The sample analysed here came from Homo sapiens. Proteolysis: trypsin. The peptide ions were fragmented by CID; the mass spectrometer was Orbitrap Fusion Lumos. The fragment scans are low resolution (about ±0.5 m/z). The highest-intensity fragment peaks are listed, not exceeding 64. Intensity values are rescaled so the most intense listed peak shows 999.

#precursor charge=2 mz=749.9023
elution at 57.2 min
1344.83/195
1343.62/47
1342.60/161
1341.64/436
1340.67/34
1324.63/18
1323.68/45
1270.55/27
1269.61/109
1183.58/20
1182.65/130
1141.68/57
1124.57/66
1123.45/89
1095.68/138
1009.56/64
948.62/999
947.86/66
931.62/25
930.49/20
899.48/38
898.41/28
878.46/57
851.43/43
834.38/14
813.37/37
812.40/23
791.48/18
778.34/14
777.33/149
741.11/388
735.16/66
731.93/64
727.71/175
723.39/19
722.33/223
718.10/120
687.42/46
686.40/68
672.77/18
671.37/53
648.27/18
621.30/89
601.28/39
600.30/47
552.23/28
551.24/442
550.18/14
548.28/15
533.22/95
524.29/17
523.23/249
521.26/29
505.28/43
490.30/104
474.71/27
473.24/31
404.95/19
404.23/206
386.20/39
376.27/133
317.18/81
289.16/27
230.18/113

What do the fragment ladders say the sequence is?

Precursor record: m/z 749.9023 | charge 2+ | neutral mass 1497.790 Da.

With water plus a proton (19.018) as the starting point, the y ladder from the C-terminus reads:
y2 490.30: +471.28 = a mass that would fit K(+229.16) + N
y3 621.30: +131.00 = M
y4 722.33: +101.03 = T
y5 851.43: +129.10 = E
y6 948.62: +97.19 = P
y7 1095.68: +147.06 = F
y8 1182.65: +86.97 = S
Whole peptide (MH+) minus the last y ion: 316.15 = S with the terminal +229.16

b-ion ladder, read starting at the N-terminus, from a single proton (1.007):
b1 317.18: +316.17 = S with the terminal +229.16
b2 404.23: +87.05 = S
b3 551.24: +147.01 = F
b4 648.27: +97.03 = P
b5 777.33: +129.06 = E
b6 878.46: +101.13 = T
b7 1009.56: +131.10 = M
b8 1123.45: +113.89 = N
From the last b ion up to MH+ less water: 357.34 = K(+229.16)

This spectrum was matched to [+229.1629]-SSFPETMNK[+229.1629], which has a computed mass of 1497.790 Da.

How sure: confident
Explained peaks:
m/z 490.30: y2
m/z 621.30: y3
m/z 722.33: y4
m/z 851.43: y5
m/z 948.62: y6
m/z 474.71: y6(2+)
m/z 1095.68: y7
m/z 1182.65: y8
m/z 317.18: b1
m/z 404.23: b2
m/z 551.24: b3
m/z 648.27: b4
m/z 777.33: b5
m/z 878.46: b6
m/z 1009.56: b7
m/z 1123.45: b8
m/z 473.24: y2-17
m/z 834.38: y5-17
m/z 930.49: y6-18
m/z 386.20: b2-18
m/z 533.22: b3-18
m/z 289.16: a1
m/z 523.23: a3
m/z 376.27: y1 or a2
m/z 741.11: prec-18(2+)
m/z 552.23: b3 iso1
m/z 723.39: y4 iso1
m/z 778.34: b5 iso1
m/z 1124.57: b8 iso1
m/z 1183.58: y8 iso1